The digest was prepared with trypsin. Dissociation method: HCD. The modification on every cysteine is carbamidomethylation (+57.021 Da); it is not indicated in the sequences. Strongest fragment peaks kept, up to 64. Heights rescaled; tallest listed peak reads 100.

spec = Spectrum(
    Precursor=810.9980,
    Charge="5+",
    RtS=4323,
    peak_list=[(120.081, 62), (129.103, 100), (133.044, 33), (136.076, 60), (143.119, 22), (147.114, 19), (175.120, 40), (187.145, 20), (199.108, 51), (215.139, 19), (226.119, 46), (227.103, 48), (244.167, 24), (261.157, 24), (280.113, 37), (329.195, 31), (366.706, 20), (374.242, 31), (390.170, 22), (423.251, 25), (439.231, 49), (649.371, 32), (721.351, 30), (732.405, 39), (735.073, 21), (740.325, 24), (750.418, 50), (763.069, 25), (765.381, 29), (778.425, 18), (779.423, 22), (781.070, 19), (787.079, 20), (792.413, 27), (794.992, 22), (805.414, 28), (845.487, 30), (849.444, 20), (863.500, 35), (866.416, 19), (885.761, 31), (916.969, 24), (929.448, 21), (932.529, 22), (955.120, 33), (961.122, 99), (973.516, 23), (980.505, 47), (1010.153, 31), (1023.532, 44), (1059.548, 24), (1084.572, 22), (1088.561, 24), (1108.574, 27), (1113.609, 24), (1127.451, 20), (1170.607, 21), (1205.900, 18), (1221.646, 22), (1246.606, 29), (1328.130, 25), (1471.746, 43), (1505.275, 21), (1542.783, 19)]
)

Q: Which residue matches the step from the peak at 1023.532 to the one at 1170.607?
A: The interval measures 147.075 and matches phenylalanine (F), residue mass 147.068.

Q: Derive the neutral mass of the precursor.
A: It is 4049.954 Da, since (m/z − 1.00728) × 5 gives that value.

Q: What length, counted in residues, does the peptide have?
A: A total of 35 residues.

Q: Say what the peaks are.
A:
* 147.114 = y1
* 261.157 = y2
* 374.242 = y3
* 765.381 = y6
* 980.505 = y8
* 1108.574 = y9
* 1221.646 = y10
* 1471.746 = y12
* 1542.783 = y13
* 929.448 = y16^2
* 1246.606 = y22^2
* 1328.130 = y23^2
* 885.761 = y23^3
* 961.122 = y25^3
* 1010.153 = y26^3
* 215.139 = b2
* 439.231 = b4
* 649.371 = b6
* 750.418 = b7
* 863.500 = b8
* 1023.532 = b9
* 1170.607 = b10
* 129.103 = y1-H2O
* 732.405 = b7-H2O
* 366.706 = b7-H2O^2
* 845.487 = b8-H2O
* 423.251 = b8-H2O^2
* 187.145 = a2
* 199.108 = int PE-CO
* 227.103 = int PE
* 390.170 = int PEY
* 120.081 = Imm-F
* 133.044 = Imm-C(cam)
* 136.076 = Imm-Y

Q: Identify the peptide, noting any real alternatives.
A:
* ITHSPLTICFPEYTGANKYDEAASYIQSKFEDLNK 0.99

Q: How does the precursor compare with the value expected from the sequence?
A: That is an error of +4.4 ppm, since the calculated m/z is 810.9944.

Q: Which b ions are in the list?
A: b2, b4, b6, b7, b8, b9 and b10.